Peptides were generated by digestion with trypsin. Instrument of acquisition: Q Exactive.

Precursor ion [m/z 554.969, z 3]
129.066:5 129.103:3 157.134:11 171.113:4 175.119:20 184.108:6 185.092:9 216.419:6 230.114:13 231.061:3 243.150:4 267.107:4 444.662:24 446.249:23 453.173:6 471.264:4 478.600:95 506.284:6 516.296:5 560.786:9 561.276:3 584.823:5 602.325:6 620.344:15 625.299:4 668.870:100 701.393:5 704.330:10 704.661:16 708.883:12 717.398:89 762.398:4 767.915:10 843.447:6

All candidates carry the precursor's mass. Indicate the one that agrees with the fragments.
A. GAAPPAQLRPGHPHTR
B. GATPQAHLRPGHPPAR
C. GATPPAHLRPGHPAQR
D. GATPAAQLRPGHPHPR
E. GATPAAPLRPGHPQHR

C; GATPPAHLRPGHPAQR. The b and y ion matches total 3 for A, 6 for B, 11 for C, 7 for D and 6 for E.

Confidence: secure, 99%
Fragment ions:
mz,ion
129.066,b2
175.119,y1
230.114,b3
471.264,y4
478.600,y13+++
516.296,y9++
584.823,y10++
620.344,y11++
668.870,y12++
708.883,y13-NH3++
717.398,y13++
762.398,y7
767.915,y14++